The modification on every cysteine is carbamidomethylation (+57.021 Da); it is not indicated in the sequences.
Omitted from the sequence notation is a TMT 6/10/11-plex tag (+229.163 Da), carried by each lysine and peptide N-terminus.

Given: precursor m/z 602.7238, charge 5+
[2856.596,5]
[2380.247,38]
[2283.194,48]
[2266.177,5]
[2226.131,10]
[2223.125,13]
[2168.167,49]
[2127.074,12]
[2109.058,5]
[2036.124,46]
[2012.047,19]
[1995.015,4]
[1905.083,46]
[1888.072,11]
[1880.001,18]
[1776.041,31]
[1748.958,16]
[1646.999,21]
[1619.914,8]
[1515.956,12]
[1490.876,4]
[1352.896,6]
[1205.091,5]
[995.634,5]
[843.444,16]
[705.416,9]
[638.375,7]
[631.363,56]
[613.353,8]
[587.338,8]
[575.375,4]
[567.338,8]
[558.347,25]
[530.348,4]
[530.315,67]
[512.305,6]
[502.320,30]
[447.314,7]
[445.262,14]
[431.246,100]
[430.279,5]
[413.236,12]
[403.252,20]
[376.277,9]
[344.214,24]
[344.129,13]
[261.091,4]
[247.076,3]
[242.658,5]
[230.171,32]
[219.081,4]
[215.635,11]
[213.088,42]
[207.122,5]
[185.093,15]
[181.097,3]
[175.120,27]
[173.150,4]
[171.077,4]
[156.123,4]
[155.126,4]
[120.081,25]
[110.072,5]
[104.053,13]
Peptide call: NSVTPDMMEEMYKKAHAAIR (prob. 0.99)
Precursor error: -0.9 ppm
Matched intensity: 63%
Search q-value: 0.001
Taxon: Homo sapiens
Neutral mass: 3008.583 Da
Marked peaks: 104.05 imm(M); 110.07 imm(H); 175.12 y1+; 185.09 internal PD-CO; 213.09 internal PD; 219.08 internal DM-CO; 230.17 whole tag; 247.08 internal DM; 261.09 internal ME; 344.13 internal PDM; 344.21 b1+; 403.25 a2+; 413.24 b2-H2O+; 430.28 y4+; 431.25 b2+; 502.32 a3+; 512.31 b3-H2O+; 530.32 b3+; 567.34 y5+; 613.35 b4-H2O+; 631.36 b4+; 638.38 y6+; 843.44 b6+; 995.63 y7+; 1352.90 y8+; 1515.96 y9+; 1647.00 y10+; 1776.04 y11+; 1888.07 y12-NH3+; 1905.08 y12+; 2036.12 y13+

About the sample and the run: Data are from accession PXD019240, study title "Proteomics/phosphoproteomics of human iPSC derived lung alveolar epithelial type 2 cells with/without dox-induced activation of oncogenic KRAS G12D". Sample source (organism): Homo sapiens. The sample: strain: iPSC line with NKX2-1 GFP and SFTPC tdTomato reporters; material: iPSC-derived alveolar epithelial type 2 cells; genotype: doxycycline-inducible KRAS G12D in AAVS1; extract: whole proteome; tmt mix: doxycycline vs vehicle. Cleaved with trypsin. The mass spectrometer used for acquisition was Q Exactive HF-X. The software merged each recognised isotope cluster into one peak at charge 1.